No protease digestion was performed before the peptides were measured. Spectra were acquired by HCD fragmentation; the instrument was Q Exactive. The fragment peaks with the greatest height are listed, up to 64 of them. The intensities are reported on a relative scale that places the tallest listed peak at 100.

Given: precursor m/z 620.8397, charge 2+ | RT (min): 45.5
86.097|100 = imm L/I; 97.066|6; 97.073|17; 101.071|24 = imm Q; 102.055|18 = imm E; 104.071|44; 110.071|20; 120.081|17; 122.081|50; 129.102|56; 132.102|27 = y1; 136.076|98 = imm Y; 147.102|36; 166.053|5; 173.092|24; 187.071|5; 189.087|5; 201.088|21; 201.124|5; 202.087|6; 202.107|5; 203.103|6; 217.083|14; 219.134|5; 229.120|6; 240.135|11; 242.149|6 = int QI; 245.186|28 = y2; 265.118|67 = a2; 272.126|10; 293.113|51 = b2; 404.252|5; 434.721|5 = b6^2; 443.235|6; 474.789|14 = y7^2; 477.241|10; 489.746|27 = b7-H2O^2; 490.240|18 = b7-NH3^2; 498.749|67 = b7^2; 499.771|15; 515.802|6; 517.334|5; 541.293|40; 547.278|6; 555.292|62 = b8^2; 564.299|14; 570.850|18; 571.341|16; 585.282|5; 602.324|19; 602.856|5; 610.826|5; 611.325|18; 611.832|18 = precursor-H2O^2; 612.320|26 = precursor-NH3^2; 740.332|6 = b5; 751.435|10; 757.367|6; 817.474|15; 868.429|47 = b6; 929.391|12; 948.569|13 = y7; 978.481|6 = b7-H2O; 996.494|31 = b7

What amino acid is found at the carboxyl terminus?
L/I (leucine or isoleucine).

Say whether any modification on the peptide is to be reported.
No, none.

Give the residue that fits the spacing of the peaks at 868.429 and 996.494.
It works out to 128.065, which fits glutamine (Q) (residue mass 128.059).

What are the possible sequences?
{"YEYRQKQIL": "95%"}

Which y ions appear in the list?
y1, y2 and y7.

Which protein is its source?
Afadin- and alpha-actinin-binding protein (SSX2IP, Q9Y2D8), residues 263 to 271.

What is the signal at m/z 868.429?
Ion: b6. m/z: 868.429. Corresponds to the first 6 residues (YEYRQK), charge 1+.